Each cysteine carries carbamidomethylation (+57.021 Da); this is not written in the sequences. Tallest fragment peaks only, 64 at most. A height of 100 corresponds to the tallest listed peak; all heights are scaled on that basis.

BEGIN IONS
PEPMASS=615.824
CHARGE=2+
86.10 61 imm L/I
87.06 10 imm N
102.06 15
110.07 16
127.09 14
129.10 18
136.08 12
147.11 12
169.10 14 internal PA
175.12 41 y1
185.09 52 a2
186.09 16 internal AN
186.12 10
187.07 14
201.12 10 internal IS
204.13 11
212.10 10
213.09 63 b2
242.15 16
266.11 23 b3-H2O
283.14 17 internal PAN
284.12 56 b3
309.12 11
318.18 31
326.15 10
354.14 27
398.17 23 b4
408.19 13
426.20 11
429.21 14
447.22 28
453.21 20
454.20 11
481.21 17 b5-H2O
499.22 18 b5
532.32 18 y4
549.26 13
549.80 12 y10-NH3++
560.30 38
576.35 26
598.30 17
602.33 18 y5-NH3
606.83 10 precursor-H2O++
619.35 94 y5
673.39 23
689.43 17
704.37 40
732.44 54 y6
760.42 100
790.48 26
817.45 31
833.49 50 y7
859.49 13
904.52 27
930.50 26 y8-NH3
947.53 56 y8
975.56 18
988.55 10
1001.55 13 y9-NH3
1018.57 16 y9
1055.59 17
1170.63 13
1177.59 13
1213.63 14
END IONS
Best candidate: DPANTISSVK(carb)R, 90%
Calculated mass: 1229.6364 Da
Neutral mass: 1229.633 Da
Order taken from the database: D1-P2, S8-K10

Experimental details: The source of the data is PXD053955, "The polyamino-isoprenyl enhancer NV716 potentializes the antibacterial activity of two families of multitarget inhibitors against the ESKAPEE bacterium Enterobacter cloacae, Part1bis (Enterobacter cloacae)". Sample organism: Enterobacter cloacae. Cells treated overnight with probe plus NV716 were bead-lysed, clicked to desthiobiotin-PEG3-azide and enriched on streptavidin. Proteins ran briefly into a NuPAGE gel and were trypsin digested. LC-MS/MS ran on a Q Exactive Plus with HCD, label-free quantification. The sample: strain: ATCC 23355; material: cell lysate; extract: streptavidin enrichment of click-labelled proteins. The peptides come from proteins digested with trypsin. Data were collected on Q Exactive Plus. These are deconvoluted peaks, so an ion of higher charge, the precursor included, can appear at its 1+ m/z.